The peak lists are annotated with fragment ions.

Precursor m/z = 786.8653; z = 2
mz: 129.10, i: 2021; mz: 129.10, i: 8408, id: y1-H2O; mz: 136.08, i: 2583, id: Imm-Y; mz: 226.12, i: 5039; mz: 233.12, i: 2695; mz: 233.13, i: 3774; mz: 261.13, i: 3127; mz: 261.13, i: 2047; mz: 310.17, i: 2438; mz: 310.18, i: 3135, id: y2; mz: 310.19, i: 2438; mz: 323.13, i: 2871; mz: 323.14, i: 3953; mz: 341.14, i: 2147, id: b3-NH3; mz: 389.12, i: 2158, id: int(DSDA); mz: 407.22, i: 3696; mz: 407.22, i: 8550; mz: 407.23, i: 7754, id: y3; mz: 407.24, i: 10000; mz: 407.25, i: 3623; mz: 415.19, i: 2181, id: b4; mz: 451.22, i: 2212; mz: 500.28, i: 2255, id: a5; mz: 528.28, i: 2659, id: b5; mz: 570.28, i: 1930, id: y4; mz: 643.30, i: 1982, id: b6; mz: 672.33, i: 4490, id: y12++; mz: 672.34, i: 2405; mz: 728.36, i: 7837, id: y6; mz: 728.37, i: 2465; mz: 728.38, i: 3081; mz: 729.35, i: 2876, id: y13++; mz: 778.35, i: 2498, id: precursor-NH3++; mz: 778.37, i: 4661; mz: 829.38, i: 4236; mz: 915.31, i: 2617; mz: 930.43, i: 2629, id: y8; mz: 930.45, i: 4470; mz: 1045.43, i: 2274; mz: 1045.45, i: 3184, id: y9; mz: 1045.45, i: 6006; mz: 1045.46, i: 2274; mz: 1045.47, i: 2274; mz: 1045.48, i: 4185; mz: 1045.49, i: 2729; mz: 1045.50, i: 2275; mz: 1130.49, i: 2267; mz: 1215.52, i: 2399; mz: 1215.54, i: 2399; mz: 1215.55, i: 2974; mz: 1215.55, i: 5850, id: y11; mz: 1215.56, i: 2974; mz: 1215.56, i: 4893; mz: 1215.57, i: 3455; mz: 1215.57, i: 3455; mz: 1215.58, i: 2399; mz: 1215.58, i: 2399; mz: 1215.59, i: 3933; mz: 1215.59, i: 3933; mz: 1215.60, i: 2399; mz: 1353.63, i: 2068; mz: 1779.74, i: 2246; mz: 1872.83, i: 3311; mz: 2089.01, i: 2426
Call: DNKGIDSDASYPYK
Confidence: 0.99
Molecular formula: C68H101N17O26; Monoisotopic mass: 1571.7104 Da; Precursor mass error: +3.6 ppm; Explained intensity: 30%; Cleavages seen: 10 of 13; From protein: Cathepsin S (CTSS, P25774); Protein positions: 194-207

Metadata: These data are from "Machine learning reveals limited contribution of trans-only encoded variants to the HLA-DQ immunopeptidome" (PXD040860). The biological source of the sample is Homo sapiens. Recorded for this sample: run type: fraction series; strain: IHW09093; material: HLA-homozygous B lymphoblastoid cells; medium: RPMI with 15% fetal bovine serum and sodium pyruvate; extract: HLA-DQ-bound peptides (SPVL3 antibody affinity eluate); fraction: RP-HPLC fraction 17. Which protease was used? None; the peptides were measured undigested. Run on TripleTOF 5600.